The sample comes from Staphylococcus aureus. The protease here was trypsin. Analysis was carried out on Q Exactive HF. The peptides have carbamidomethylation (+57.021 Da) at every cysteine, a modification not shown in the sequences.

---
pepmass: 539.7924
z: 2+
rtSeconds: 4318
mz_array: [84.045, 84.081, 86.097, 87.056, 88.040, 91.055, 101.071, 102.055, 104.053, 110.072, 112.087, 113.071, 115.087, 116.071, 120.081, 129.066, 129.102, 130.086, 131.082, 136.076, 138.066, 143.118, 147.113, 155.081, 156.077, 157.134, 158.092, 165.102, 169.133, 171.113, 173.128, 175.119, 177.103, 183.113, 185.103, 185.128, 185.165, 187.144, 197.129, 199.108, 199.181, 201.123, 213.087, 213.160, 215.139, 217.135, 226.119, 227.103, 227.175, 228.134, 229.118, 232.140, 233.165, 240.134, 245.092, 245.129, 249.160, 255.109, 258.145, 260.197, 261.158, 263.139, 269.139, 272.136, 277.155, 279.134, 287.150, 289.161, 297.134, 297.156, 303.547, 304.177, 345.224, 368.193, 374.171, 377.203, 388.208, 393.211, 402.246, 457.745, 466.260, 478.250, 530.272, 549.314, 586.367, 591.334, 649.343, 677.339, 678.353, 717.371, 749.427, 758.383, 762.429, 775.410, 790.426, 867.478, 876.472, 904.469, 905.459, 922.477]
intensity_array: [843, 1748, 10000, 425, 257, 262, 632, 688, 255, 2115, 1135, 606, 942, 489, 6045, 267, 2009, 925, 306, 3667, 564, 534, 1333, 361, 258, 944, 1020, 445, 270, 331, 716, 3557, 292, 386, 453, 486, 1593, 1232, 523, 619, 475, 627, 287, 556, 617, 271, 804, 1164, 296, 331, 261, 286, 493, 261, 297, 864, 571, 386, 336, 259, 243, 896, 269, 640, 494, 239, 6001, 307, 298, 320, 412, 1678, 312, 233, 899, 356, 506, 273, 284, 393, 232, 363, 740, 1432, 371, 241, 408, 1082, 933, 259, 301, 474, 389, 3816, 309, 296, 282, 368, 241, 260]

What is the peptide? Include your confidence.
FRPEFLNR
Estimated confidence: near certain

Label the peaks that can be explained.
[(175.119, "y1"), (289.161, "y2"), (402.246, "y3"), (549.314, "y4"), (678.353, "y5"), (775.410, "y6"), (388.208, "y6^2"), (466.260, "y7^2"), (304.177, "b2"), (530.272, "b4"), (677.339, "b5"), (790.426, "b6"), (904.469, "b7"), (158.092, "y1-17"), (272.136, "y2-17"), (758.383, "y6-17"), (457.745, "y7-17^2"), (287.150, "b2-17"), (649.343, "a5"), (762.429, "a6"), (876.472, "a7"), (199.108, "int. PE-28"), (227.103, "int. PE"), (228.134, "int. LN"), (233.165, "int. FL-28"), (261.158, "int. FL"), (374.171, "int. PEF"), (84.045, "imm. E-18"), (86.097, "imm. L/I"), (87.056, "imm. N"), (102.055, "imm. E"), (112.087, "imm. R-17"), (120.081, "imm. F")]

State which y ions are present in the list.
y1, y2, y3, y4, y5, y6 and y7.